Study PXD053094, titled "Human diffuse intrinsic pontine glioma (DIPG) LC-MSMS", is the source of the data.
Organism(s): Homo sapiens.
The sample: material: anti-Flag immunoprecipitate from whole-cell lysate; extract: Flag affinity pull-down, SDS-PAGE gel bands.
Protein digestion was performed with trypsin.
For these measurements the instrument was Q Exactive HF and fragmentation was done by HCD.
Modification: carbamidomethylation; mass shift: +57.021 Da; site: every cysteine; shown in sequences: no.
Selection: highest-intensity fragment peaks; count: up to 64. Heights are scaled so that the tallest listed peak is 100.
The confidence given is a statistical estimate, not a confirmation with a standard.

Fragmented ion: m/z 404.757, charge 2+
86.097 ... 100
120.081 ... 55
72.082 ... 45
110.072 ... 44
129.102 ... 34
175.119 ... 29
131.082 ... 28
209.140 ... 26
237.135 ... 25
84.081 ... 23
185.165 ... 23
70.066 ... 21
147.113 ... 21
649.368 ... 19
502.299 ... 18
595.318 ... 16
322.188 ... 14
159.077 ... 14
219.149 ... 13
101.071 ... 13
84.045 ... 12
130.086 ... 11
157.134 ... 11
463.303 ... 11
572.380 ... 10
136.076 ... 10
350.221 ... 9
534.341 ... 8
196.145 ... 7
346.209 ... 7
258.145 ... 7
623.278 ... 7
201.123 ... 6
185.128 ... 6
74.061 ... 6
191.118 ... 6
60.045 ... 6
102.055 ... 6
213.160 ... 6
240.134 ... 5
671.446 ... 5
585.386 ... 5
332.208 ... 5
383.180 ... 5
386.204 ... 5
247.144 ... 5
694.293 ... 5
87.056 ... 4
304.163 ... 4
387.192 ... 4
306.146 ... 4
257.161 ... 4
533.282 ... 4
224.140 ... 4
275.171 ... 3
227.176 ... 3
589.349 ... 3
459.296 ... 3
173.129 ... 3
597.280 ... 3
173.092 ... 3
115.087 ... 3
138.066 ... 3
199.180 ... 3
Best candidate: HVILAQK, near certain, 99%
PTMs: none; Formula: C37H65N11O9; Protein: Mini-chromosome maintenance complex-binding protein (MCMBP, Q9BTE3); Species: Homo sapiens; Neutral mass: 807.499 Da; Specificity: one end was not made by the enzyme; Stretches of unproven order: none
Identified fragments: [(147.11, "y1"), (275.17, "y2"), (346.21, "y3"), (459.30, "y4"), (572.38, "y5"), (671.45, "y6"), (237.14, "b2"), (350.22, "b3"), (463.30, "b4"), (534.34, "b5"), (129.10, "y1-18"), (130.09, "y1-17"), (257.16, "y2-18"), (258.15, "y2-17"), (332.21, "b3-18"), (209.14, "a2"), (157.13, "internal LA-28"), (185.13, "internal LA"), (185.17, "internal VI-28"), (199.18, "internal IL-28"), (213.16, "internal VI"), (227.18, "internal IL"), (72.08, "immonium V"), (84.05, "immonium Q-17"), (84.08, "immonium K-17"), (86.10, "immonium L/I"), (101.07, "immonium Q"), (110.07, "immonium H")]